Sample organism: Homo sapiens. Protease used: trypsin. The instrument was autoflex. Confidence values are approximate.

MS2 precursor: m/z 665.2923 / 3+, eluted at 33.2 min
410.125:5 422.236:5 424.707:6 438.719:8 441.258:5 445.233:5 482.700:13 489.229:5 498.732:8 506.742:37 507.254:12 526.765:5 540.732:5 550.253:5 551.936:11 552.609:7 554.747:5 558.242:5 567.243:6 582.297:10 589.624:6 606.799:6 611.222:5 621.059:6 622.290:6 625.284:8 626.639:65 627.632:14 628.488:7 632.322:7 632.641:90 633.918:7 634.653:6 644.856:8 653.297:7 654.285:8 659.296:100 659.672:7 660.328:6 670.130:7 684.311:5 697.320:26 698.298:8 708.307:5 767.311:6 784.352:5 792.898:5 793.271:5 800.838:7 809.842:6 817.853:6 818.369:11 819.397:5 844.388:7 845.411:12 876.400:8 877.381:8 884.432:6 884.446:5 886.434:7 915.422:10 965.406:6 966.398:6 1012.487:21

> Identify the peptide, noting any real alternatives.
{"ELS[Phospho]KEDLSPAFDHSPNK": 0.90, "ELSKEDLS[Phospho]PAFDHSPNK": 0.10}
Positional isomers that this scan does not fully resolve.

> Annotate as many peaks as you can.
410.125 [b3] | 445.233 [y4] | 482.700 [b8-H2O²⁺] | 506.742 [y9²⁺] | 526.765 [b10-H3PO4²⁺] | 550.253 [y10²⁺] | 567.243 [b10-NH3²⁺] | 582.297 [y5] | 606.799 [y11²⁺] | 632.641 [p-H3PO4³⁺] | 659.296 [p-H2O³⁺] | 684.311 [b6-H3PO4] | 697.320 [y6] | 698.298 [b12-NH3²⁺] | 784.352 [y14-NH3²⁺] | 792.898 [y14²⁺] | 809.842 [b14-H2O²⁺] | 818.369 [b15-H3PO4²⁺] | 844.388 [y7] | 876.400 [y15²⁺] | 877.381 [b7-H2O] | 884.432 [b8-H3PO4] | 915.422 [y8] | 1012.487 [y9]

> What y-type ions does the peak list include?
y4, y5, y6, y7, y8, y9, y10, y11, y14 and y15.

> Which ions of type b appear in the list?
b3.

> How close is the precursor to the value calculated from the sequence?
Computed m/z 665.3016, giving -14.0 ppm error.